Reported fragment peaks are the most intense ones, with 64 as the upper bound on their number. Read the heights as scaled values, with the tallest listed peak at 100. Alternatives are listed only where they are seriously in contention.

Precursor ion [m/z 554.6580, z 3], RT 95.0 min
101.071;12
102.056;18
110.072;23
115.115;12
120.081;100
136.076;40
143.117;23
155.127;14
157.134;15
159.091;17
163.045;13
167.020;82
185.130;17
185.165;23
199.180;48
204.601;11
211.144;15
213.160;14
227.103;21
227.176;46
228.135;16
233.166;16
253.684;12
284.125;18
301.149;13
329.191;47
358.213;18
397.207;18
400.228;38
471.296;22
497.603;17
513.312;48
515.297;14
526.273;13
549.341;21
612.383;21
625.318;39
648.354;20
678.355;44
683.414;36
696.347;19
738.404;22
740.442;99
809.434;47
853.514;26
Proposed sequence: ILDPEGLALGAVIASSK(+8)
Confidence: confident
Mods: a heavy SILAC label on K17 | Chemical formula: C68[13C]6H128N16[15N]2O24 | Theoretical neutral mass: 1660.9491 Da | Precursor mass error: +1.9 ppm | Backbone bonds with an ion: 11 of 16 | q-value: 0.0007 | Protein match: pre-rRNA 2'-O-ribose RNA methyltransferase FTSJ3 (FTSJ3, Q8IY81) | Position in protein: 662-678 | Organism: Homo sapiens | Precursor neutral mass: 1660.952 Da | Order not fixed by the main ion series: D3-G6
Annotated peaks:
- imm. E, 102.056
- y1, 155.127
- internal LA-CO, 157.134
- internal LA, 185.130
- internal VI-CO, 185.165
- a2, 199.180
- internal VI, 213.160
- internal PE, 227.103
- b2, 227.176
- internal GAV, 228.135
- internal PEG, 284.125
- y3, 329.191
- internal PEGL, 397.207
- y4, 400.228
- y5, 513.312
- y6, 612.383
- b6, 625.318
- y7, 683.414
- b7, 738.404
- y8, 740.442
- b8, 809.434
- y9, 853.514

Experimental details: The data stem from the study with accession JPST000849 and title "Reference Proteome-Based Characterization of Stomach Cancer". The sample was taken from Homo sapiens. Sample conditions: strain: SNU-1; material: cells; health: stomach cancer; fraction: fraction 7. Peptides were produced with trypsin as the protease. Fragment spectra were generated by HCD and measured on Q Exactive.